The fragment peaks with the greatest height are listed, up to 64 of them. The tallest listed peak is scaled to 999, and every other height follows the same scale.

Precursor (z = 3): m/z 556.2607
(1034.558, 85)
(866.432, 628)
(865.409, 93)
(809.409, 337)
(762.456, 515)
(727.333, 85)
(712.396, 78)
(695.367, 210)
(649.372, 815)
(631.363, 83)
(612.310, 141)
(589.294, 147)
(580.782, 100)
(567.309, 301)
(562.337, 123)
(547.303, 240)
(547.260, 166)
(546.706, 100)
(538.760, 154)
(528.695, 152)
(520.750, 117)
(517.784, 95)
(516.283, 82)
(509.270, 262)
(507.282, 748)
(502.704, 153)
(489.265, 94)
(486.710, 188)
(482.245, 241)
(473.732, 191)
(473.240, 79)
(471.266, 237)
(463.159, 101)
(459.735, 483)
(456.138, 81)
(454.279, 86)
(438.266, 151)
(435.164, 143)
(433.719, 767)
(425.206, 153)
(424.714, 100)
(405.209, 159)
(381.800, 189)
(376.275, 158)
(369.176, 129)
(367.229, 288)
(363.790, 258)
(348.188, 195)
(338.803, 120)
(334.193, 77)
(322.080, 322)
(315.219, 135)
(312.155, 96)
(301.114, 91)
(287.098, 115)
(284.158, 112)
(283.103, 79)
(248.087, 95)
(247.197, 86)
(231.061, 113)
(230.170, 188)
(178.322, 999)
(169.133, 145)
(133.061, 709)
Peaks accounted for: 133.061 = y1, 248.087 = y2, 367.229 = b1, 438.266 = b2, 567.309 = b3, 284.158 = b3(2+), 695.367 = b4, 348.188 = b4(2+), 809.409 = b5, 405.209 = b5(2+), 866.432 = b6, 433.719 = b6(2+), 482.245 = b7(2+), 589.294 = b9(2+), 231.061 = y2-17, 287.098 = y3-18, 424.714 = b6-18(2+), 425.206 = b6-17(2+), 473.240 = b7-18(2+), 473.732 = b7-17(2+), 580.782 = b9-17(2+), 301.114 = internal DGQ, 312.155 = internal PVD, 369.176 = internal GPVD, 230.170 = whole tag
Candidate: [+229.1629]-HAEQNGPVDGQGDN (prob. 99%)
Formula: C64[13C]4H104N21[15N]O27
Backbone bonds with an ion: 10 of 13
Protein match: Heat shock 70 kDa protein 4 (Hspa4, Q61316)
Protein's organism: Mus musculus
Precursor neutral mass: 1665.760 Da
Termini: one end was not made by the enzyme
Order taken from the database: V8-D9, G10-G12

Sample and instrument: Sample source (organism): Mus musculus. The sample: strain: C57BL/6J; material: quadriceps muscle; extract: TiO2 phosphopeptide enrichment (acetyl-lysine flow-through); sex: female; mixed groups: young, aged, aged + Corylin, pooled reference. Protein digestion was performed with trypsin. Acquired on Orbitrap Fusion Lumos.